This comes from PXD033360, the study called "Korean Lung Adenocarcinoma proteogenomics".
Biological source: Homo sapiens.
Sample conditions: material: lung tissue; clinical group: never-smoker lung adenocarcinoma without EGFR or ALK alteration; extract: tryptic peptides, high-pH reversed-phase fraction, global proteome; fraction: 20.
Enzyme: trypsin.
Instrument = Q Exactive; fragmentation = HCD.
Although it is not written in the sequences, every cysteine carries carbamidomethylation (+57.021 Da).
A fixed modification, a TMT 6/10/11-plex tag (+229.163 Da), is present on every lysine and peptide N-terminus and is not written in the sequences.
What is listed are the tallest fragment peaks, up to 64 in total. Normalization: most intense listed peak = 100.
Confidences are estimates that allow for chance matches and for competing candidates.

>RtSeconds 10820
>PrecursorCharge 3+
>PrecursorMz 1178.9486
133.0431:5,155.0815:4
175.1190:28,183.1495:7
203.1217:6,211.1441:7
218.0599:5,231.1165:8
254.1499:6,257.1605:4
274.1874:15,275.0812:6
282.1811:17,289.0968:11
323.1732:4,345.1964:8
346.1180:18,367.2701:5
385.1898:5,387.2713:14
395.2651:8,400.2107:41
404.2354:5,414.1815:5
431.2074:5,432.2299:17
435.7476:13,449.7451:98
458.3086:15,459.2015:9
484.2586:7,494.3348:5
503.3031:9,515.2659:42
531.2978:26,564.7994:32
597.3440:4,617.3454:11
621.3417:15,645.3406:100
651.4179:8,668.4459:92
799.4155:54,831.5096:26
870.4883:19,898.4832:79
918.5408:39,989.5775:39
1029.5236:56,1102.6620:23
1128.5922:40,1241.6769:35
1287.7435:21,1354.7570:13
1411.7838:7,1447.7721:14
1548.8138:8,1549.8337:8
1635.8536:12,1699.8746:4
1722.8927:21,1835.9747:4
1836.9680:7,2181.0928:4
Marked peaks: y1 175.1190, y2 274.1874, y3 387.2713, y4 458.3086, y6 668.4459, y7 831.5096, y8 918.5408, y9 989.5775, y10 1102.6620, y12 1287.7435, y13 1447.7721, y14 1548.8138, y15 1635.8536, y16 1722.8927, y17 1835.9747, y21 2181.0928, b1 345.1964, b2 432.2299, b3 531.2978, b4 645.3406, b6 799.4155, b7 898.4832, b8 1029.5236, b9 1128.5922, b10 1241.6769, b11 1354.7570, b12 1411.7838, b15 1699.8746, y2-NH3 257.1605, y6-NH3 651.4179, a2 404.2354, a3 503.3031, a4 617.3454, a7 870.4883, int. PG 155.0815, int. PL-CO 183.1495, int. VM-CO 203.1217, int. PL 211.1441, int. GC 218.0599, int. VM 231.1165, int. PGV 254.1499, int. GCG 275.0812, int. PLA 282.1811, int. CGA 289.0968, int. CGQ 346.1180, int. PGVM 385.1898, int. PLAL 395.2651, int. CGQL 459.2015, int. PGVMV 484.2586, int. PLALV 494.3348, int. PGVMVL 597.3440, Imm-C(cam) 133.0431, y17 13C 1836.9680
Proposed peptide: DSVNPGVMVLLGCGALSSTCGQLASYPLALVR
Reliability: almost certain, 99%
Chemical formula: C150[13C]4H257N40[15N]O47S3 | Monoisotopic mass: 3533.8247 Da | Precursor error: -0.2 ppm | Intensity explained: 79% | Bond coverage: 26 of 31 | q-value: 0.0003 | Organism: Homo sapiens | Precursor neutral mass: 3533.824 Da | Order not fixed by the main ion series: P5-G6, C13-A15, G21-Q22, P27-L28